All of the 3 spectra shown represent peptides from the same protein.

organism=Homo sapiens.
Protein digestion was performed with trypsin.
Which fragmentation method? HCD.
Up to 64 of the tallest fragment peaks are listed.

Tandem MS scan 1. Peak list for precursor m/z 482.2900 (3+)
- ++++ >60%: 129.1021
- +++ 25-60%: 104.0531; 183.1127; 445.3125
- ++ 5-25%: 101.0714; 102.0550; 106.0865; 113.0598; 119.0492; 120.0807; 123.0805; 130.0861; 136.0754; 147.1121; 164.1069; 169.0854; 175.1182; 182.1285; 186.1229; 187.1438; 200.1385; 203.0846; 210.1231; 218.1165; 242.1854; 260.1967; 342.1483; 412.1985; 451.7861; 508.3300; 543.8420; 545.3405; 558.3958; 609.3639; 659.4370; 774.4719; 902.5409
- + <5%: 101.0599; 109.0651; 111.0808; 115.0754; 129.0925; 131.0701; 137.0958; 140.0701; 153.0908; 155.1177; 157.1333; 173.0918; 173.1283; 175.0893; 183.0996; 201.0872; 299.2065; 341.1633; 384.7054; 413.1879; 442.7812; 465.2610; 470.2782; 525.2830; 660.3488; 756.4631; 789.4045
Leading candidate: QVMALKDTIGKLK - high, 99%
Annotated peaks: 147.1121 [y1], 260.1967 [y2], 445.3125 [y4], 558.3958 [y5], 659.4370 [y6], 774.4719 [y7], 451.7861 [y8++], 508.3300 [y9++], 543.8420 [y10++], 609.3639 [y11++], 129.1021 [y1-H2O], 130.0861 [y1-NH3], 242.1854 [y2-H2O], 756.4631 [y7-H2O], 442.7812 [y8-H2O++], 210.1231 [b2-H2O], 341.1633 [b3-H2O], 342.1483 [b3-NH3], 412.1985 [b4-H2O], 413.1879 [b4-NH3], 525.2830 [b5-H2O], 384.7054 [b7-H2O++], 101.0714 [a1], 200.1385 [a2], 299.2065 [internal IGK], 104.0531 [imm(M)]

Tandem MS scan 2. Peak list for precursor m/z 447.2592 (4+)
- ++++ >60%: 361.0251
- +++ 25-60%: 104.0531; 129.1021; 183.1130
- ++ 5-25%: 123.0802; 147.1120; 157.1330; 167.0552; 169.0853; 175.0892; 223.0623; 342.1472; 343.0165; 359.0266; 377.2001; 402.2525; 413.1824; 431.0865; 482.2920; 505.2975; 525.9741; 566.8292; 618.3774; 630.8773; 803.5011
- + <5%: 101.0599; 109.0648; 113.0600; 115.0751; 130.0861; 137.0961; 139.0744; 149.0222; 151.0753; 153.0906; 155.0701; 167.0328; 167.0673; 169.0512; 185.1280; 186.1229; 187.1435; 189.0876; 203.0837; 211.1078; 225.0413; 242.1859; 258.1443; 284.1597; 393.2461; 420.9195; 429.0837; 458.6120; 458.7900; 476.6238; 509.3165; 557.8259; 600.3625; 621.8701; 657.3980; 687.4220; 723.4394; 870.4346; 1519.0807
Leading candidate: (pyro)-QVMALKDTIGKLKTEK - high, 99%
Annotated peaks: 147.1120 [y1], 377.2001 [y3], 505.2975 [y4], 618.3774 [y5], 803.5011 [y7], 402.2525 [y7++], 458.7900 [y8++], 509.3165 [y9++], 566.8292 [y10++], 630.8773 [y11++], 420.9195 [y11+++], 687.4220 [y12++], 458.6120 [y12+++], 482.2920 [y13+++], 525.9741 [y14+++], 211.1078 [b2], 342.1472 [b3], 413.1824 [b4], 870.4346 [b8], 129.1021 [y1-H2O], 130.0861 [y1-NH3], 258.1443 [y2-H2O], 600.3625 [y5-H2O], 393.2461 [y7-H2O++], 557.8259 [y10-H2O++], 621.8701 [y11-H2O++], 183.1130 [a2], 157.1330 [internal AL-CO], 175.0892 [internal MA-CO], 185.1280 [internal AL], 186.1229 [internal GK], 203.0837 [internal MA], 242.1859 [internal LK], 104.0531 [imm(M)]

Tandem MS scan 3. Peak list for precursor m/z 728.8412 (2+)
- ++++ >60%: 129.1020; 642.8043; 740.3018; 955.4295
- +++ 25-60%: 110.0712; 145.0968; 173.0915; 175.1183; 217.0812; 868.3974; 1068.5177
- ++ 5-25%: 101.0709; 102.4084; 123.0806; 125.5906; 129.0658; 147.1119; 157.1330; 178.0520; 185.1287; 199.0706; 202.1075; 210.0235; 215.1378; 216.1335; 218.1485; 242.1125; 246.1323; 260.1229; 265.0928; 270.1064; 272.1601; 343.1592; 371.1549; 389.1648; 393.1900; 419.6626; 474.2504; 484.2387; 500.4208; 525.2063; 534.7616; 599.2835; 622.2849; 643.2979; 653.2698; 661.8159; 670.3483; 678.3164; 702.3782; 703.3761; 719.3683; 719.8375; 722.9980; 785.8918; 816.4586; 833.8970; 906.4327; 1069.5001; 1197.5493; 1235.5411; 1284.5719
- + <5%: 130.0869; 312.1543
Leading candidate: TASELSKSMESMR - high, 99%
Annotated peaks: 175.1183 [y1], 393.1900 [y3], 653.2698 [y5], 740.3018 [y6], 868.3974 [y7], 955.4295 [y8], 1068.5177 [y9], 534.7616 [y9++], 1197.5493 [y10], 599.2835 [y10++], 1284.5719 [y11], 642.8043 [y11++], 678.3164 [y12++], 173.0915 [b2], 260.1229 [b3], 389.1648 [b4], 242.1125 [b3-H2O], 371.1549 [b4-H2O], 484.2387 [b5-H2O], 145.0968 [a2], 719.8375 [parent-H2O++], 199.0706 [internal SE-H2O], 216.1335 [internal SK], 217.0812 [internal SE]

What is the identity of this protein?
Outer dense fiber protein 2 (ODF2, Q5BJF6).

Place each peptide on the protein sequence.
QVMALKDTIGKLK (224-236), QVMALKDTIGKLKTEK (224-239), TASELSKSMESMR (334-346).

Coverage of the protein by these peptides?
Of the 829 residues in the protein, the peptides cover 29, or 3%.